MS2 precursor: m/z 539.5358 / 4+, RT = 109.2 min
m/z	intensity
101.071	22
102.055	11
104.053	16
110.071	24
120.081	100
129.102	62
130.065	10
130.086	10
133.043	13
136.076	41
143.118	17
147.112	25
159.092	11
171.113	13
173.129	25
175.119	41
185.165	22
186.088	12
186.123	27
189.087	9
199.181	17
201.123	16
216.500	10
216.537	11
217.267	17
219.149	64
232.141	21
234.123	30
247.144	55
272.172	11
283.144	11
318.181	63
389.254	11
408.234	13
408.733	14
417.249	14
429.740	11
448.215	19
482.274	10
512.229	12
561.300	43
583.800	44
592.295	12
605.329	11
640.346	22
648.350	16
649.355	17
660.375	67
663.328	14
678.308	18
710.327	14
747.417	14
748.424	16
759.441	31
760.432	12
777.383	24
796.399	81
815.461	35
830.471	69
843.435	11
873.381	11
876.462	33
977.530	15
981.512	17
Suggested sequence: FKGDETVVIGQGKPYVFDR (probable)
Mods: none | Calculated mass: 2154.1110 Da | Precursor error: +1.5 ppm | Share of listed intensity explained: 30% | Cleavages seen: 8 of 18 | From protein: Kinesin heavy chain isoform 5C (KIF5C, O60282) | Residues: 33-51 | Organism: Homo sapiens | Order not shown by the fragments: F1-D4, E5-T6, G10-Q11, G12-K13, P14-D18
Fragment assignments:
101.071	22	imm. Q
102.055	11	imm. E
104.053	16	?
110.071	24	?
120.081	100	imm. F
129.102	62	?
130.065	10	?
130.086	10	?
133.043	13	?
136.076	41	imm. Y
143.118	17	?
147.112	25	?
159.092	11	?
171.113	13	?
173.129	25	?
175.119	41	y1
185.165	22	?
186.088	12	?
186.123	27	?
189.087	9	?
199.181	17	?
201.123	16	?
216.500	10	?
216.537	11	?
217.267	17	?
219.149	64	?
232.141	21	?
234.123	30	?
247.144	55	?
272.172	11	?
283.144	11	?
318.181	63	?
389.254	11	?
408.234	13	?
408.733	14	?
417.249	14	?
429.740	11	?
448.215	19	b4
482.274	10	?
512.229	12	?
561.300	43	?
583.800	44	y10(2+)
592.295	12	?
605.329	11	?
640.346	22	y11(2+)
648.350	16	?
649.355	17	?
660.375	67	?
663.328	14	?
678.308	18	b6
710.327	14	?
747.417	14	?
748.424	16	?
759.441	31	?
760.432	12	?
777.383	24	b7
796.399	81	y6
815.461	35	?
830.471	69	?
843.435	11	?
873.381	11	?
876.462	33	b8
977.530	15	?
981.512	17	y8

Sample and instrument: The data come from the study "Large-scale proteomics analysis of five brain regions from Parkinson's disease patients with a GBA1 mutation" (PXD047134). Sample from Homo sapiens. Conditions of this sample: material: brain tissue; clinical group: control. Enzyme used for proteolysis: trypsin. The fragmentation method was HCD, and the measurements were made on Q Exactive HF.